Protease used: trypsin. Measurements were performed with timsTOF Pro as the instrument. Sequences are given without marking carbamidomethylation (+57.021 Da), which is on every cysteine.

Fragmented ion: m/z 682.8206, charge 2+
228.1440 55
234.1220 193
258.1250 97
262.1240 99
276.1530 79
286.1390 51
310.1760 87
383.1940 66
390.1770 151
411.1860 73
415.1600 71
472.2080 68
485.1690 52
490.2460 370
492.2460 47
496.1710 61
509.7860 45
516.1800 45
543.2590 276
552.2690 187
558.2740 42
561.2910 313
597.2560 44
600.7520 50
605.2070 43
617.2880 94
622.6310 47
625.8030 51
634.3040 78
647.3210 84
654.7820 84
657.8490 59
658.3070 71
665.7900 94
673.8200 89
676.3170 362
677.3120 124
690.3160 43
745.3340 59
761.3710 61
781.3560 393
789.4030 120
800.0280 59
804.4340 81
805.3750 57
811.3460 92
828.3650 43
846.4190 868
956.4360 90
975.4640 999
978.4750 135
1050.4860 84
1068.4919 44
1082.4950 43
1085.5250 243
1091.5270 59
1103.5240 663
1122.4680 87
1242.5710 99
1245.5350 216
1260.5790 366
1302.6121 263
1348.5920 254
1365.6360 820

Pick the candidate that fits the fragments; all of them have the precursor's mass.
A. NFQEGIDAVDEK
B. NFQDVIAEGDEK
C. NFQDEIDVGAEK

Choose A, NFQEGIDAVDEK. b and y ions matched in the spectrum: 11 for A, 7 for B and 6 for C.

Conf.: 0.99
What each peak is: 975.4640 y9+ | 846.4190 y8+ | 1103.5240 y10+ | 490.2460 y4+ | 676.3170 y6+ | 561.2910 y5+ | 543.2590 y10-H2O++ | 1085.5250 y10-H2O+ | 234.1220 a2+ | 552.2690 y10++ | 390.1770 b3+ | 789.4030 y7+ | 617.2880 y11-NH3++ | 956.4360 b9-H2O+ | 673.8200 p-H2O++ | 276.1530 y2+ | 658.3070 y6-H2O+ | 625.8030 y11++ | 286.1390 GID internal